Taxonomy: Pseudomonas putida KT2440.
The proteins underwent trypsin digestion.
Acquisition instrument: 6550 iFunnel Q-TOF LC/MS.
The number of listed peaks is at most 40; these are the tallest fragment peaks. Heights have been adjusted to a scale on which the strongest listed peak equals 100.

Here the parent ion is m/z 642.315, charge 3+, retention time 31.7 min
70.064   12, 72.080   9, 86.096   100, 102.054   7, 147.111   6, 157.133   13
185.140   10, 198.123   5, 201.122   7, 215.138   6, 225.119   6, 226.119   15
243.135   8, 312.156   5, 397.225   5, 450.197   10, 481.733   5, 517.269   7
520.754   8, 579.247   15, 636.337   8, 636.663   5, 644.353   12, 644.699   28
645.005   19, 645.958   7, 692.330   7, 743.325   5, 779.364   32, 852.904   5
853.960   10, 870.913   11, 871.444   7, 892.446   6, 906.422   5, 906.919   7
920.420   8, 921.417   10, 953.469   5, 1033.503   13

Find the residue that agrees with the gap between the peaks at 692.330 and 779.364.
Gap 87.034: serine (S), residue mass 87.032.

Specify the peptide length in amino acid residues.
Residues: 18.

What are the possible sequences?
LADAHPAEDLLSLEGMDK - fairly confident

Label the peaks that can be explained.
immonium P = 70.064 | immonium L/I = 86.096 | y1 = 147.111 | a2 = 157.133 | int LS = 201.122 | int LE-CO = 215.138 | int LE = 243.135 | y4 = 450.197 | y5 = 579.247 | y6 = 692.330 | y7 = 779.364 | y16^2 = 870.913 | y8 = 892.446 | y17^2 = 906.422 | y17^2 13C = 906.919 | b9 = 920.420 | b10 = 1033.503

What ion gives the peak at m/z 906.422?
Assignment for m/z 906.422: y17^2, i.e. the last 17 residues (ADAHPAEDLLSLEGMDK), charge 2+.